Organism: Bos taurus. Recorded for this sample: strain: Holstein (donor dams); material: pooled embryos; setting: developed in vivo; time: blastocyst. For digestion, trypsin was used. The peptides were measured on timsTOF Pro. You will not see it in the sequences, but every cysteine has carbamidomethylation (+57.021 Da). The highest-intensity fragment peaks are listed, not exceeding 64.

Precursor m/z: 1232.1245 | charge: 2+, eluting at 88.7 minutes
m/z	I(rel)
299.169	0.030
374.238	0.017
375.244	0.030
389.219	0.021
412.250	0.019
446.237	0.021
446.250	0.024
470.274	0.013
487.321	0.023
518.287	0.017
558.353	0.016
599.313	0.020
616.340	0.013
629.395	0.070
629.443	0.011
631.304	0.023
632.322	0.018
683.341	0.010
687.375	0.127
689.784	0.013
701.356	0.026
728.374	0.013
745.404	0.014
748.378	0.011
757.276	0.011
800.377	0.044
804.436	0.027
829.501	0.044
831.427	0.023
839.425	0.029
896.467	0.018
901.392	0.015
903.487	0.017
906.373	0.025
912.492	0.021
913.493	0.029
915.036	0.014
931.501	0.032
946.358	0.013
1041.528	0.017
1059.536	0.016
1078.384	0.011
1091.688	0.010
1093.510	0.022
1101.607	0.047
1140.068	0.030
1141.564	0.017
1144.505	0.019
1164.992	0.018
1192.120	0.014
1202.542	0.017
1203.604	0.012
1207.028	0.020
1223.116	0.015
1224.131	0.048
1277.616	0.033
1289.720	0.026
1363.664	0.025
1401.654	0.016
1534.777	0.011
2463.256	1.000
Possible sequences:
- ALNLFQGSVEDTSGSQSLAALLNK [99%]
Calculated mass: 2462.2653 Da | Precursor error: -12.5 ppm | Share of listed intensity explained: 66% | Bond coverage: 13 of 23 | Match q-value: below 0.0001 | Measured neutral mass: 2462.234 Da
Fragment assignments:
299.169 b(3)+
374.238 y(3)+
412.250 b(4)+
446.237 int(LFQG)
487.321 y(4)+
558.353 y(5)+
629.395 y(6)+
687.375 b(6)+
829.501 y(8)+
831.427 b(8)+
912.492 b(9)-H2O+
1041.528 b(10)-H2O+
1059.536 b(10)+
1101.607 y(11)+
1140.068 y(22)++
1223.116 precursor-H2O++
1289.720 y(13)+
1401.654 b(14)-H2O+
2463.256 precursor+